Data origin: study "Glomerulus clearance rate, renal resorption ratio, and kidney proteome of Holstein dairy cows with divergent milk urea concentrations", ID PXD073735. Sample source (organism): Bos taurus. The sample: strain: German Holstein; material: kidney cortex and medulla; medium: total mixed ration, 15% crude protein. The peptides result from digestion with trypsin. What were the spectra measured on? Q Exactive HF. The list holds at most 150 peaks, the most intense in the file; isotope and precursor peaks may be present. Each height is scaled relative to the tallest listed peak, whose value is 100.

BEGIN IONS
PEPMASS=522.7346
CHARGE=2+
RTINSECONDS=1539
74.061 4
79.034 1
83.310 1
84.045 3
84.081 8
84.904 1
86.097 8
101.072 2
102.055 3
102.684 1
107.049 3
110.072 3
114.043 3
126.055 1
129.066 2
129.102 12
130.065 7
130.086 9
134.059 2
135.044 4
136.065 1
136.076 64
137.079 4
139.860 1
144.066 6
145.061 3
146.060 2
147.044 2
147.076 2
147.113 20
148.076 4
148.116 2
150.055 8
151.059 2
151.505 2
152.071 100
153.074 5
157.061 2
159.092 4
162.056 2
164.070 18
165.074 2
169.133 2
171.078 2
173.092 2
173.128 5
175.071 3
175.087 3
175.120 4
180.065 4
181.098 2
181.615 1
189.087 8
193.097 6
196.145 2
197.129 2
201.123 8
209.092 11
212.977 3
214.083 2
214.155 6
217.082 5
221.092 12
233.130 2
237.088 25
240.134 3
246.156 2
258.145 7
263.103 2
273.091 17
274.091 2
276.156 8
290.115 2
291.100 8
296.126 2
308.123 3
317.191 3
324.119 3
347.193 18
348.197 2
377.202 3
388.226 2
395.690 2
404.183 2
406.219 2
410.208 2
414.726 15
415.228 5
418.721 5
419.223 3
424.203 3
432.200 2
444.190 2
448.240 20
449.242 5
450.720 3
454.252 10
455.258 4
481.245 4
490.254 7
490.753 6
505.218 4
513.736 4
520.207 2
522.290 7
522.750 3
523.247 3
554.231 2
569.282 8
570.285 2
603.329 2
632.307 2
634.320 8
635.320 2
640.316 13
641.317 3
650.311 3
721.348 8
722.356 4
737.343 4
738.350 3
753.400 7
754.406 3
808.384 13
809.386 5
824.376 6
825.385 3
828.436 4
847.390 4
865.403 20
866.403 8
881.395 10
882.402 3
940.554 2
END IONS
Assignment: YGSSW(+15.99)TAEK (0.65); something else (0.35)
Precursor neutral mass: 1043.455 Da
Marked peaks: 147.113 [y1] | 276.156 [y2] | 347.193 [y3] | 448.240 [y4] | 650.311 [y5] | 737.343 [y6] | 824.376 [y7] | 881.395 [y8] | 221.092 [b2] | 308.123 [b3] | 129.102 [y1-H2O] | 130.086 [y1-NH3] | 258.145 [y2-H2O] | 632.307 [y5-H2O] | 404.183 [y7-NH3^2] | 432.200 [y8-H2O^2] | 290.115 [b3-H2O] | 193.097 [a2] | 513.736 [p-H2O^2] | 74.061 [T immonium] | 84.045 [E-H2O immonium] | 84.081 [K-NH3 immonium] | 102.055 [E immonium] | 136.076 [Y immonium] | 159.092 [W immonium] | 137.079 [Y immonium isotope] | 148.116 [y1 isotope] | 348.197 [y3 isotope] | 449.242 [y4 isotope] | 738.350 [y6 isotope] | 825.385 [y7 isotope] | 882.402 [y8 isotope]